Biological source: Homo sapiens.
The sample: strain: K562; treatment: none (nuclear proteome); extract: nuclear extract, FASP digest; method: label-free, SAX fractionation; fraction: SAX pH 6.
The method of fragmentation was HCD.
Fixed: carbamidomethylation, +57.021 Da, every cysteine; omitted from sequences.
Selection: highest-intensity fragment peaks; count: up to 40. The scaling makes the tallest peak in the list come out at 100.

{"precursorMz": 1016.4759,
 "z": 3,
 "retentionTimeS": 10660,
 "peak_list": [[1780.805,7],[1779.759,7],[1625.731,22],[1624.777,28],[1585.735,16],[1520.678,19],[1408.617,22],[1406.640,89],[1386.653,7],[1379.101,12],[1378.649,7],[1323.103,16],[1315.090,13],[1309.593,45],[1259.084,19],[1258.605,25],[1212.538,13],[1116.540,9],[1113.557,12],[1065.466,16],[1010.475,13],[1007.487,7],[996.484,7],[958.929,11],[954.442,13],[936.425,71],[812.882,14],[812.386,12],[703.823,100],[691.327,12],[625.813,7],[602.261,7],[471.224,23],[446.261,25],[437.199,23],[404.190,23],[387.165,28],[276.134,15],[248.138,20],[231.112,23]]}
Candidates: {"QFQQSQASLLHMQNPPFEPTSVDMMR": 0.90}
Formula: C131H203N37O41S3 | Precursor error: -1.3 ppm | Explained intensity: 71% | Protein match: AT-rich interactive domain-containing protein 1A (ARID1A, O14497) | Residues whose order the peaks leave open: Q1-F2, S5-L10, M12-Q13, P19-D23, M24-R26
Fragment assignments: 248.14 a2, 276.13 b2, 387.17 b3-NH3, 404.19 b3, 437.20 y3, 471.22 PPFE internal, 602.26 b5-NH3, 625.81 b11-H2O 2+, 691.33 b12-H2O 2+, 703.82 y12 2+, 812.39 b14-H2O 2+, 812.88 b14-NH3 2+, 936.43 y8, 958.93 y16 2+, 1010.48 p-H2O 3+, 1065.47 y9, 1113.56 b10-H2O, 1212.54 y10, 1258.61 y22 2+, 1309.59 y11, 1386.65 y24 2+, 1406.64 y12, 1520.68 y13, 1779.76 y15